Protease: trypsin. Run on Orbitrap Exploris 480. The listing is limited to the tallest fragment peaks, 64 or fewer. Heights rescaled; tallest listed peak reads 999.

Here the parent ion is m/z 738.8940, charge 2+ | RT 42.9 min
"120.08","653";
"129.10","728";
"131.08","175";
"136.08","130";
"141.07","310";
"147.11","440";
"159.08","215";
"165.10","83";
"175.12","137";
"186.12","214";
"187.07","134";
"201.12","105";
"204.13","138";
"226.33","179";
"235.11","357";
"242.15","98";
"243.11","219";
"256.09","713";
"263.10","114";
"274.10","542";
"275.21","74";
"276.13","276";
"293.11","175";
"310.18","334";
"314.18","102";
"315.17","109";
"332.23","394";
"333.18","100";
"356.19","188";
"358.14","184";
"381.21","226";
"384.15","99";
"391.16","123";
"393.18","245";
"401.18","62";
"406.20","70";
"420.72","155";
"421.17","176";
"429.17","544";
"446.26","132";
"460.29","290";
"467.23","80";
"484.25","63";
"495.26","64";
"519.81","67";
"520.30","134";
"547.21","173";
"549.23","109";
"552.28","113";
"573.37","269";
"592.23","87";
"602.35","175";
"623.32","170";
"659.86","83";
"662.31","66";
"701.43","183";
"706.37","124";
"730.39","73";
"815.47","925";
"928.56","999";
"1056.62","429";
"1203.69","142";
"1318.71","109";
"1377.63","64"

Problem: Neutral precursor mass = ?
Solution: 1475.773 Da, which is the difference m/z − 1.00728 multiplied by 2.

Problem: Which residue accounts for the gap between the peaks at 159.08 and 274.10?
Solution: Delta = 115.02; match: aspartate (D) (residue mass 115.03).

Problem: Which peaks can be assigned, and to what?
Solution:
m/z 147.11: y1 +K
m/z 275.21: y2 +K
m/z 332.23: y3 +G
m/z 460.29: y4 +Q
m/z 573.37: y5 +L
m/z 701.43: y6 +Q
m/z 815.47: y7 +N
m/z 928.56: y8 +L
m/z 1056.62: y9 +Q
m/z 1203.69: y10 +F
m/z 602.35: y10²⁺
m/z 1318.71: y11 +D
m/z 659.86: y11²⁺
m/z 159.08: b2 +GT
m/z 274.10: b3 +D
m/z 421.17: b4 +F
m/z 549.23: b5 +Q
m/z 662.31: b6 +L
m/z 129.10: y1-H2O
m/z 520.30: y9-NH3²⁺
m/z 141.07: b2-H2O
m/z 256.09: b3-H2O
m/z 131.08: a2
m/z 393.18: a4
m/z 730.39: parent-NH3²⁺
m/z 186.12: internal GK
m/z 235.11: internal DF-CO
m/z 242.15: internal QL
m/z 243.11: internal NQ
m/z 263.10: internal DF
m/z 276.13: internal FQ
m/z 314.18: internal QGK
m/z 356.19: internal QLN
m/z 391.16: internal DFQ
m/z 484.25: internal QLNQ
m/z 120.08: imm F

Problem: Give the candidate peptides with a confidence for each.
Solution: GTDFQLNQLQGKK - 99%

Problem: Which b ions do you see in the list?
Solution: b2, b3, b4, b5 and b6.

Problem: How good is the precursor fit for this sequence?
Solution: The m/z calculates to 738.8939, so the error is +0.1 ppm.

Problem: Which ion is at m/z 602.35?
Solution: The annotation at m/z 602.35 is y10²⁺, which stands for the last 10 residues (FQLNQLQGKK), charge 2+.